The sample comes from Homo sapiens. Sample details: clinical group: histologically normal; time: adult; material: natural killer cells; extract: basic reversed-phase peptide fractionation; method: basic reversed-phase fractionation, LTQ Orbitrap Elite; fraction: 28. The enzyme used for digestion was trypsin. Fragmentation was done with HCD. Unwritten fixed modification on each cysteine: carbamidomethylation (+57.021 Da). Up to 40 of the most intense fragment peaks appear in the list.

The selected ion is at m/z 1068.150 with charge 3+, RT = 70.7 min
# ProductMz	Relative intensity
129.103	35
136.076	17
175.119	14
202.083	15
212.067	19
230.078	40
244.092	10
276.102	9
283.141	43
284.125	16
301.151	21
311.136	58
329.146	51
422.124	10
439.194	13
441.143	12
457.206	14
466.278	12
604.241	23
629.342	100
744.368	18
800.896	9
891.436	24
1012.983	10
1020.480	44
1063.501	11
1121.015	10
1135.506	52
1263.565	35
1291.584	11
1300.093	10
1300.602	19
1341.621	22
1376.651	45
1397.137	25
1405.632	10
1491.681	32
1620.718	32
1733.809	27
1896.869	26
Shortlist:
* (carb)-N(deam)SVQMTEQDTKYLEDLQDEFDYRYK 50%
* (carb)-NSVQ(deam)MTEQDTKYLEDLQDEFDYRYK 25%
* (carb)-NSVQMTEQDTKYLEDLQDEFDYRYK with an M+1 precursor 20%
Source protein: Signal transducer and activator of transcription 4 (STAT4, Q14765); Species: Homo sapiens; Precursor neutral mass: 3201.428 Da
Fragment ions, assuming the first: 629.342 -> y4, 1135.506 -> y8, 1376.651 -> y10, 1020.480 -> y7, 1263.565 -> y9, 129.103 -> y1-H2O, 1620.718 -> y12, 1491.681 -> y11, 1733.809 -> y13, 1896.869 -> y14, 891.436 -> y6, 604.241 -> b5, 1300.602 -> y20^2 M+1, 744.368 -> y5, 136.076 -> imm Y, 466.278 -> y3, 1063.501 -> y16^2, 1291.584 -> y20-NH3^2, 1300.093 -> y20^2, 1121.015 -> y17^2, 244.092 -> internal QD, 1012.983 -> y15^2